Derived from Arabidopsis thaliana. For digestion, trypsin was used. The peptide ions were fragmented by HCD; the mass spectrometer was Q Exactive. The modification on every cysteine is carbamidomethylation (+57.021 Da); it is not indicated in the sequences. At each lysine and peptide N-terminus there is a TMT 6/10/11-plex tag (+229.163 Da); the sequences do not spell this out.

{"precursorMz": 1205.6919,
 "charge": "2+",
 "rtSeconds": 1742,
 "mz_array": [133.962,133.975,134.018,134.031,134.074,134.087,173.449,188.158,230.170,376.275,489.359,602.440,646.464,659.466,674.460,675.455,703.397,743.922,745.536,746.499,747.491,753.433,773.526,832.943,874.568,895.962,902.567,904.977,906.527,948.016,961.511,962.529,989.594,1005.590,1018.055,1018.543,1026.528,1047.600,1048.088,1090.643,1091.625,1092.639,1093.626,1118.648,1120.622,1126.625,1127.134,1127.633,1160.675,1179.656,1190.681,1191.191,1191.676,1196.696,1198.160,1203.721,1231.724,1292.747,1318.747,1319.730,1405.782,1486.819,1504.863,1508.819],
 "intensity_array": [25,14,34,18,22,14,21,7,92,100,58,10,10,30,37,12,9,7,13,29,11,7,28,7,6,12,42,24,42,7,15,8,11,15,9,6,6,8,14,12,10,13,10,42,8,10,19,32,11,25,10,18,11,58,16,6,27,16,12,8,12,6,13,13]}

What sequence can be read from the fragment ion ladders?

At charge 2+, a precursor m/z of 1205.6919 gives a neutral mass of 2409.369 Da.

y series, reading in from the C-terminus, initial value water plus a proton (19.018):
y1 376.275: +357.257 = K(+229.16)
y2 489.359: +113.084 = L/I
y3 602.440: +113.081 = L/I
y4 659.466: +57.026 = G
y5 746.499: +87.033 = S
y6 906.527: +160.028 = C(+57.02)
y7 1005.590: +99.063 = V
y8 1092.639: +87.049 = S
y9 1179.656: +87.017 = S
y10 1292.747: +113.091 = L/I
y12 1508.819: +216.072 = a mass that would fit D + T, or E + S
The whole peptide (MH+) lies 901.56 above the last y ion, matching a gap, left open

Series: b; read from: N-terminus; start: a proton (1.007):
b2 674.460: +673.453 = a mass that would fit K(+229.16) + S, after taking off the terminal +229.16
b3 773.526: +99.066 = V
b4 902.567: +129.041 = E
b5 989.594: +87.027 = S
b6 1118.648: +129.054 = E
b7 1231.724: +113.076 = L/I
b8 1318.747: +87.023 = S
b9 1405.782: +87.035 = S
b10 1504.863: +99.081 = V

Putting the steps together: [gap 673.453]VESELSSVCSGLLK. This is not a full sequence. Any L could be I.

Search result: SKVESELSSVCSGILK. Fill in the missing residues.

[+229.1629]-SK[+229.1629] weighs 673.453, for the gap of 673.453.
Its calculated mass is 2409.376 Da, and the precursor gives 2409.369.

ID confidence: 99%
Fragment assignments: 376.275 is y1; 489.359 is y2; 602.440 is y3; 659.466 is y4; 746.499 is y5; 906.527 is y6; 1005.590 is y7; 1092.639 is y8; 1179.656 is y9; 1292.747 is y10; 1508.819 is y12; 1047.600 is y15++; 674.460 is b2; 773.526 is b3; 902.567 is b4; 989.594 is b5; 1118.648 is b6; 1231.724 is b7; 1318.747 is b8; 1405.782 is b9; 703.397 is b9++; 1504.863 is b10; 832.943 is b11++; 904.977 is b13++; 961.511 is b14++; 1018.055 is b15++; 743.922 is b10-H2O++; 895.962 is b13-H2O++; 646.464 is a2; 745.536 is a3; 874.568 is a4; 1090.643 is a6; 1196.696 is prec-H2O++; 230.170 is tag ion